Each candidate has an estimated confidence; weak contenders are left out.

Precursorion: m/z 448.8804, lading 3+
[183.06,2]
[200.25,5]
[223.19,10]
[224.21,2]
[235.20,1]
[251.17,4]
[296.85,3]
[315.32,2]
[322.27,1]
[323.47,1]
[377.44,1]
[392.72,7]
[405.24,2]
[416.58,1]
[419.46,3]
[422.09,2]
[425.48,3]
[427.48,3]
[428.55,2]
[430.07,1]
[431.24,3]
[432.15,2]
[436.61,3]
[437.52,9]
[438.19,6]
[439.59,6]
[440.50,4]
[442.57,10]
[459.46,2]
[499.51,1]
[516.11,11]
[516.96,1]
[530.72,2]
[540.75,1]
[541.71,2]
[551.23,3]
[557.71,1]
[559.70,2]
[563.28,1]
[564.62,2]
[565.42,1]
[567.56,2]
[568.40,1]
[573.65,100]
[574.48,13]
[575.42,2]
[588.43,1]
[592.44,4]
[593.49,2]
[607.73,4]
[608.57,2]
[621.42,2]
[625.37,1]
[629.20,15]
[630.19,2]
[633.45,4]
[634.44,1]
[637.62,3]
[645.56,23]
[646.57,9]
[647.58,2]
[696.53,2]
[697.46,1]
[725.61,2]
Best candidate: AQDFYKPGSM[Oxidation]GK
Match probability: 0.99
Lower-ranked matches: none in contention
Modified residues: oxidation on M10; Monoisotopic mass: 1343.6180 Da; Bond coverage: 6 of 11; Protein's organism: Selaginella moellendorffii; Neutral mass: 1343.619 Da; Order not shown by the fragments: Y5-K6, P7-G8, S9-K12
Fragment annotation: y4+ = 438.19, y6+ = 592.44, y6++ = 296.85, y8++ = 442.57, y9++ = 516.11, y10++ = 573.65, y11++ = 637.62, b2+ = 200.25, b3+ = 315.32

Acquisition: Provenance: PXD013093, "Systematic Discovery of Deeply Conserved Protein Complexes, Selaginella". The analysed material came from Selaginella moellendorffii. Conditions of this sample: run type: fraction series; material: green tissue; extract: native protein extract, size exclusion chromatography; fraction: SEC fraction 23. Digestion was done with trypsin. The spectra were recorded on Orbitrap Fusion Lumos. Fragment tolerance: 0.5 m/z.